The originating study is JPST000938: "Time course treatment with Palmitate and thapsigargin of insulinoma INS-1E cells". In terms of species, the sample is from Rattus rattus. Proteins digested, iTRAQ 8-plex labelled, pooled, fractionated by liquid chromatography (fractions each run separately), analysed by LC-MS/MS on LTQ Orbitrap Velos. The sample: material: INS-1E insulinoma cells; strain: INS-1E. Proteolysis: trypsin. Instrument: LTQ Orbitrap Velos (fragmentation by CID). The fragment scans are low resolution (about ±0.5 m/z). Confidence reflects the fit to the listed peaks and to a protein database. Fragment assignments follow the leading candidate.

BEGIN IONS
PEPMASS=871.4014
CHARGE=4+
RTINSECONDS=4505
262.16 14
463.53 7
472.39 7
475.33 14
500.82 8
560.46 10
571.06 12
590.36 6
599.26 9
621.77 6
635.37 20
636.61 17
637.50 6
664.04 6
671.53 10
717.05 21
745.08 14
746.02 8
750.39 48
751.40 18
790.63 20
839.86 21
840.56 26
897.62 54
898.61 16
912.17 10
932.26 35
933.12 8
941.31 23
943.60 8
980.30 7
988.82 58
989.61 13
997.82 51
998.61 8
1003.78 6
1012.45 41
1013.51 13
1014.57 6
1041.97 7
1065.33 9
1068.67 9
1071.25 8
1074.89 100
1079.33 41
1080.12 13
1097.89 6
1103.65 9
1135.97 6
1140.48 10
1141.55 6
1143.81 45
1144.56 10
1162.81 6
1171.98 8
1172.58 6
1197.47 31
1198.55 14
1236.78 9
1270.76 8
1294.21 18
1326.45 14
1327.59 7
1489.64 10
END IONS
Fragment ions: 262.16 y2, 472.39 b6(2+), 475.33 y4, 500.82 b7(2+), 571.06 y9(2+) or b9-18(2+), 599.26 y10(2+), 635.37 y5, 664.04 y11(2+), 717.05 b11(2+), 750.39 y6, 751.40 y6 isotope, 790.63 b12(2+), 839.86 b13(2+), 897.62 b14(2+), 932.26 b15-18(2+), 941.31 b15(2+), 943.60 b6, 988.82 b16-18(2+), 997.82 b16(2+), 1012.45 y8, 1013.51 y8 isotope, 1079.33 b17(2+), 1140.48 y9, 1141.55 y9 isotope, 1143.81 b18(2+), 1171.98 b19(2+), 1197.47 y10, 1270.76 y22(2+), 1326.45 y11, 1327.59 y11 isotope, 1489.64 y12
Leading candidate: [iTRAQ8plex]-HSLSTLGSANC[Carbamidomethyl]FVDSLYEGQDFDC[Carbamidomethyl]NVSR
Conf.: 0.99
Other possibilities: nothing close
Modified residues: an iTRAQ 8-plex tag on the N-terminus, carbamidomethylation on C11 and carbamidomethylation on C24
Calculated monoisotopic mass: 3481.5821 Da
Cleavages seen: 16 of 27
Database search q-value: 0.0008
Protein: Heat shock 70 kDa protein 14 (Hspa14, Q6AYB4)
Protein positions: 270-297